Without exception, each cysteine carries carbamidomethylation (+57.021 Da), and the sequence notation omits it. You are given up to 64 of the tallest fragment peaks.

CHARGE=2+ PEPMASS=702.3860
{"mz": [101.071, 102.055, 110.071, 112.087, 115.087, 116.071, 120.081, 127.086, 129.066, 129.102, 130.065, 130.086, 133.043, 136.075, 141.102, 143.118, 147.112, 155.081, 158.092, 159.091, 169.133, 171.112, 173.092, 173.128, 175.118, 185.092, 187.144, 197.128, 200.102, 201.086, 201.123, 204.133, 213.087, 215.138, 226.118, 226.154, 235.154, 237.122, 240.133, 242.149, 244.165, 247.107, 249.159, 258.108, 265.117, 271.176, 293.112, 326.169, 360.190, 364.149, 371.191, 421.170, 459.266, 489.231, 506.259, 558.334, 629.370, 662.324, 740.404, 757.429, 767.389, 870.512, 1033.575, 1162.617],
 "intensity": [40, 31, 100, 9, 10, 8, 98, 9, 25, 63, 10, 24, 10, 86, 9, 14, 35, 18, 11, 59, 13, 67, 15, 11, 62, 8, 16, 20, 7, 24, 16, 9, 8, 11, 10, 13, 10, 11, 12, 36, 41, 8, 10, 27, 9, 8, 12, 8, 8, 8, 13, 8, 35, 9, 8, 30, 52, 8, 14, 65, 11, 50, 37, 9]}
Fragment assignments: 175.118 is y1 +R; 459.266 is y4 +GNI; 558.334 is y5 +V; 629.370 is y6 +A; 757.429 is y7 +Q; 870.512 is y8 +L; 1033.575 is y9 +Y; 1162.617 is y10 +E; 171.112 is b2 +LG; 242.149 is b3 +A; 371.191 is b4 +E; 158.092 is y1-NH3; 271.176 is y2-NH3; 740.404 is y7-NH3; 143.118 is a2; 258.108 is GAE internal; 364.149 is AEY internal; 421.170 is GAEY internal; 101.071 is imm. Q; 102.055 is imm. E; 112.087 is imm. R-NH3; 136.075 is imm. Y
Ranking:
1. LGAEYLQAVGNIR: 99%
Mods: none; Molecular formula: C62H102N18O19; Theoretical neutral mass: 1402.7569 Da; Mass error: +0.4 ppm; Explained intensity: 46%; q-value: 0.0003; Specificity: one end was not made by the enzyme; Stretches of unproven order: L1-G2, G10-I12

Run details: Sample from Rattus norvegicus. The study defines the protein composition of scent marks deposited by female rats and compares it with voided urine and clitoral gland extracts to identify the tissue origin of scent proteins. Samples come from Brown Norway and Wistar Han laboratory females and from wild-caught females, and were analysed by label-free quantitative proteomics. Sample details: method: nanoLC-MS/MS, data-dependent acquisition, label-free. Digestion protease: trypsin.